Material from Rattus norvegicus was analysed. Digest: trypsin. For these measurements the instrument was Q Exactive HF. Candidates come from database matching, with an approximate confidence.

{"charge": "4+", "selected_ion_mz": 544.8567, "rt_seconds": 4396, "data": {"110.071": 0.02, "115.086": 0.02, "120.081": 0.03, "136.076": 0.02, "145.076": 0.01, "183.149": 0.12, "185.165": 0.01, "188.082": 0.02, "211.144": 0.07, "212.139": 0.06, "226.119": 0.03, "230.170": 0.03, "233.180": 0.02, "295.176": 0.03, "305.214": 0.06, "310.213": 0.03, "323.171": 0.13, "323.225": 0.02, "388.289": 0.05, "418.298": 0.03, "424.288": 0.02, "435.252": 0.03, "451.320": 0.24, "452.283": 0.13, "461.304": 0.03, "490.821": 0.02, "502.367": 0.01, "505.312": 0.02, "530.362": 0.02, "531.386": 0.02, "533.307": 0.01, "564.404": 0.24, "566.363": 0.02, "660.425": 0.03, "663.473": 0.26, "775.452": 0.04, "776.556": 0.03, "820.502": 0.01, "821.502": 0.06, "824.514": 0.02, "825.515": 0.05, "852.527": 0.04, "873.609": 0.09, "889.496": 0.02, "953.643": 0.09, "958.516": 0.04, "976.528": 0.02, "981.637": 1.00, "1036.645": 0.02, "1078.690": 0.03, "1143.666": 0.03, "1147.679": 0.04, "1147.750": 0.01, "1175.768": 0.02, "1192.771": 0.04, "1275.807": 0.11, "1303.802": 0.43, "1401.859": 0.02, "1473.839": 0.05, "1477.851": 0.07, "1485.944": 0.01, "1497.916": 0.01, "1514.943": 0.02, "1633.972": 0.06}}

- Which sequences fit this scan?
  (tmtpro)-FPK(tmtpro)PPQPIVLK(tmtpro)
Certainty: high

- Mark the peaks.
  y1	451.320
y2	564.404
y3	663.473
y4	776.556
y5	873.609
b1	452.283
b3	981.637
b4	1078.690
b6	1303.802
a1	424.288
a3	953.643
a6	1275.807
internal PI-CO	183.149
internal PI	211.144
internal PQ	226.119
internal PIV	310.213
internal PPQ	323.171
internal PK(tmtpro)-CO	502.367
internal PK(tmtpro)	530.362
internal PPQPI	533.307
internal PK(tmtpro)PPQ	852.527
F immonium	120.081
intact tag	305.214

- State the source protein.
  Laminin subunit alpha-5 (Lama5, F1MAN8), residues 1229 to 1239.

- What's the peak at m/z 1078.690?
  m/z: 1078.690 | Ion: b4 | Description: the first 4 residues (FPKP), charge 1+